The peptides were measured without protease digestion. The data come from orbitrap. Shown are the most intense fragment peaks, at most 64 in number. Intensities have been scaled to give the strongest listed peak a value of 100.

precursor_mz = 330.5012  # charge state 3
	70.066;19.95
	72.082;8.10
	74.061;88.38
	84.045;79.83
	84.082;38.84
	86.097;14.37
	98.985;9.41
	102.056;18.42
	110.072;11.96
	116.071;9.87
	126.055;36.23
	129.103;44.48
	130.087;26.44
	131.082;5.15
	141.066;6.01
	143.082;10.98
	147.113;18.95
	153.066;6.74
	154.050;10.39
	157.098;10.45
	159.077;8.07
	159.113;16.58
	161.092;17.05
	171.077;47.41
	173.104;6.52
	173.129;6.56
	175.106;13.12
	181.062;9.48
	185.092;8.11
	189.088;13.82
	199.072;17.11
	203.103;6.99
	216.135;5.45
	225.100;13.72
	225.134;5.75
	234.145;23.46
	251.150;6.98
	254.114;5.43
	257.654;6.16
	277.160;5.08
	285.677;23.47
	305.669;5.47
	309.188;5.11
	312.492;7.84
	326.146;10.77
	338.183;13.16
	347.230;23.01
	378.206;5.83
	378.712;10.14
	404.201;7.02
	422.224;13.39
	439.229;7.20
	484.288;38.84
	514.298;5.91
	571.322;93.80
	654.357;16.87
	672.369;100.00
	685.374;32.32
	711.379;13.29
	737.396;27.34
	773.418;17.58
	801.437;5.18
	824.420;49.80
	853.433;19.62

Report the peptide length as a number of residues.
The peptide is 9 residues long.

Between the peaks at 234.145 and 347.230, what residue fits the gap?
The observed gap, 113.085, agrees with the residue mass of leucine or isoleucine (L/I), 113.084.

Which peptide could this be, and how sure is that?
ESTTSHISK (prob. 99%)

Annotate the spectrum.
147.113 is y1, 74.061 is y1++, 234.145 is y2, 347.230 is y3, 484.288 is y4, 571.322 is y5, 672.369 is y6, 773.418 is y7, 129.103 is y1-H2O, 130.087 is y1-NH3, 216.135 is y2-H2O, 277.160 is y5-H2O++, 654.357 is y6-H2O, 378.206 is y7-H2O++, 199.072 is b2-H2O, 102.056 is a1, 189.088 is a2, 185.092 is internal TT-H2O, 203.103 is internal TT, 225.100 is internal SH, 251.150 is internal HI, 326.146 is internal TSH, 338.183 is internal SHI, 439.229 is internal TSHI, 84.045 is imm. E-H2O, 84.082 is imm. K-NH3, 86.097 is imm. L/I, 110.072 is imm. H

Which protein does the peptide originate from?
Paxillin (PXN, P49023), residues 12 to 20.

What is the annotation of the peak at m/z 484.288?
It is y4 at m/z 484.288: the last 4 residues (HISK), charge 1+.

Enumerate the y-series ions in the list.
y1, y2, y3, y4, y5, y6 and y7.

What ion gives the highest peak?
m/z 672.369, ion y6, the last 6 residues (TSHISK), charge 1+.